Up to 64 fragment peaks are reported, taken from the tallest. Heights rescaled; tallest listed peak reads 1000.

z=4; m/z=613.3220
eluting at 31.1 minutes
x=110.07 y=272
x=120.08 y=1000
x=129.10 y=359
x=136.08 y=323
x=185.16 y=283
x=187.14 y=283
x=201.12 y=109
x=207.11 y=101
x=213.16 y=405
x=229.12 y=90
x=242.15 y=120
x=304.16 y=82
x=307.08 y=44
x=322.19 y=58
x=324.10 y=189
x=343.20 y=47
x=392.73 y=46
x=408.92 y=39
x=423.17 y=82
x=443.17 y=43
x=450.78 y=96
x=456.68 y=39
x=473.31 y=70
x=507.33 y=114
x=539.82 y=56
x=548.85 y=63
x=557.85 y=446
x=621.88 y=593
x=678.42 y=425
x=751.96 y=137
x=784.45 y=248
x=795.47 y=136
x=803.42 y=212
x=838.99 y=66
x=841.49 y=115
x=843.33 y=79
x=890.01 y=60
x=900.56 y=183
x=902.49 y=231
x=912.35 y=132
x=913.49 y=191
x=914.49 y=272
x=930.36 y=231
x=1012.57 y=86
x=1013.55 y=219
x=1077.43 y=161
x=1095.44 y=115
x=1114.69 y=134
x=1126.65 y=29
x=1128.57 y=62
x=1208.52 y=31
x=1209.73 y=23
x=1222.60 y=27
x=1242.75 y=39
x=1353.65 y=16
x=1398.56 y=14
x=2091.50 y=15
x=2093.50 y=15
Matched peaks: 110.07 [imm(H)], 120.08 [imm(F)], 129.10 [y1-H2O], 242.15 [int(LQ)], 343.20 [int(LQT)], 443.17 [b4], 450.78 [y8 2+], 473.31 [y4], 507.33 [y9 2+], 548.85 [y10-H2O 2+], 557.85 [y10 2+], 621.88 [y11 2+], 678.42 [y12 2+], 751.96 [y13 2+], 795.47 [y14 2+], 838.99 [y15 2+], 843.33 [b8-H2O], 900.56 [y8], 930.36 [b9-H2O], 1077.43 [b10-H2O], 1095.44 [b10], 1114.69 [y10], 1208.52 [b11], 1242.75 [y11]
Putative IDs:
  MSSHTETSSFLQTLTGRLPTKK	90%
Formula: C105H176N30O35S; Calculated monoisotopic mass: 2449.2635 Da; Mass error: -1.9 ppm; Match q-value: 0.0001; Protein: Dedicator of cytokinesis protein 7 (DOCK7, Q96N67); Location: 962-983

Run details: The sample originates from Homo sapiens. Proteins were subjected to digestion with trypsin. Fragment ions were generated by HCD.